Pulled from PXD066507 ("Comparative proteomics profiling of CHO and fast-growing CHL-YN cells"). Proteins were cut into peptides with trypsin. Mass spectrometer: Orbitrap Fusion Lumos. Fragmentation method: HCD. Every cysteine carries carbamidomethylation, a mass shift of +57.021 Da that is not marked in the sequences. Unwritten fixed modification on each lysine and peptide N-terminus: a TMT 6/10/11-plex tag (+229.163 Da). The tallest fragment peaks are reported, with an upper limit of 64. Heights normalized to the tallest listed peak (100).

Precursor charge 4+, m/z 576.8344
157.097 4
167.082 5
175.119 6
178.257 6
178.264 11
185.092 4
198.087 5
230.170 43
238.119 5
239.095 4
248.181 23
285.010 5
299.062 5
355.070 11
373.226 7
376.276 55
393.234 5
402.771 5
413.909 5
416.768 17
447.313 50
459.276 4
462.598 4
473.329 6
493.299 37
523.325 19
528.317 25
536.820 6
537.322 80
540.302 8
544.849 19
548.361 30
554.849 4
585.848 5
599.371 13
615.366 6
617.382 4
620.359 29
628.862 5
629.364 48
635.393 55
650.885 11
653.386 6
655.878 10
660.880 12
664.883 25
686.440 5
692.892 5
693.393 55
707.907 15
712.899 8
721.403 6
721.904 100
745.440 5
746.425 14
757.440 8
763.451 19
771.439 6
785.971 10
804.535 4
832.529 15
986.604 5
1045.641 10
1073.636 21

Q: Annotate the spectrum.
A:
mz,ion
376.276,y_1 +K
447.313,y_2 +A
548.361,y_3 +T
635.393,y_4 +S
763.451,y_5 +Q
832.529,b_4
416.768,b_4^2
986.604,b_6 +PG
1073.636,b_7 +S
537.322,b_7^2
585.848,b_8^2 +P
629.364,b_9^2 +S
664.883,b_10^2 +A
693.393,b_11^2 +G
721.904,b_12^2 +G
771.439,b_13^2 +V
617.382,y_4-H2O
745.440,y_5-H2O
746.425,y_5-NH3
373.226,y_5-H2O^2
528.317,b_7-H2O^2
620.359,b_9-H2O^2
655.878,b_10-H2O^2
712.899,b_12-H2O^2
804.535,a_4
1045.641,a_7
157.097,int. GV
167.082,int. SP-H2O
185.092,int. SP
230.170,tag ion

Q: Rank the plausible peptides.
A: KTGSPGSPSAGGVQSTAK, secure, 99%

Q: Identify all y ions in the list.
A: y1, y2, y3, y4 and y5.

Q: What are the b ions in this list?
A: b4, b6, b7, b8, b9, b10, b11, b12 and b13.

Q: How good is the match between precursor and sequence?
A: That is an error of +1.4 ppm, since the calculated m/z is 576.8336.